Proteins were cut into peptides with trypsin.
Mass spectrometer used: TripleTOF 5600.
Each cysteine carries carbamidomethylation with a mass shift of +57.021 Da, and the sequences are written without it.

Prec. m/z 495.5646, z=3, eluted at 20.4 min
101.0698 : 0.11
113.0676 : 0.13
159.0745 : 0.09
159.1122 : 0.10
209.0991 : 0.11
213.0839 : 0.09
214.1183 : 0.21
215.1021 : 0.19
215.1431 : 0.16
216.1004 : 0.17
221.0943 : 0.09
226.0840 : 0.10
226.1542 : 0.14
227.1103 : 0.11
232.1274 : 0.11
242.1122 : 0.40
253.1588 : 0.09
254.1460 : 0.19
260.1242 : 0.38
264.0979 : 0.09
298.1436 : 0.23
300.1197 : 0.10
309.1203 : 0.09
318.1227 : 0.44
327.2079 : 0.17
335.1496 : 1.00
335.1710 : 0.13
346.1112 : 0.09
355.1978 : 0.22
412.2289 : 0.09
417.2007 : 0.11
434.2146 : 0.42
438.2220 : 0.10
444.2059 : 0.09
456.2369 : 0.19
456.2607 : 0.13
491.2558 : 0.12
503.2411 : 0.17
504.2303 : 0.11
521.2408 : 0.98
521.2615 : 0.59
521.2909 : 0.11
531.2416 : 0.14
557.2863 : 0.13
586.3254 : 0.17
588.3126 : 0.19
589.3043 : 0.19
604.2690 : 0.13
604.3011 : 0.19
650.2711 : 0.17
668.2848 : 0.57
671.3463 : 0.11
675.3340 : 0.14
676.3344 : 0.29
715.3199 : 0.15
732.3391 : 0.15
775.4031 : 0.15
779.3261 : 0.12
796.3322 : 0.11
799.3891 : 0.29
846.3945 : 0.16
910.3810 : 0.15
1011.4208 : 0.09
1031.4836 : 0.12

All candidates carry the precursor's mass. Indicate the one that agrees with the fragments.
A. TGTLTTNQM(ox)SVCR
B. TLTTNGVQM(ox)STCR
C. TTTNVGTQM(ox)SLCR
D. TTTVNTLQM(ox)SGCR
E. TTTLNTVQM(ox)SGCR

The answer is TGTLTTNQM(ox)SVCR, option A.

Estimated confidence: 99%
Annotation:
y2 +CR 335.1496
y3 +V 434.2146
y4 +S 521.2408
y5 +M(ox) 668.2848
y6 +Q 796.3322
y7 +N 910.3810
y8 +T 1011.4208
b2 +TG 159.0745
b3 +T 260.1242
y2-NH3 318.1227
y3-NH3++ 209.0991
y4-H2O 503.2411
y4-NH3 504.2303
y5-H2O 650.2711
y6-CH4SO 732.3391
y6-NH3 779.3261
y10-H2O++ 604.2690
b3-H2O 242.1122
b4-H2O 355.1978
b5-H2O 456.2369
b6-H2O 557.2863
b7-H2O 671.3463
b8-H2O 799.3891
a3 232.1274
immonium Q 101.0698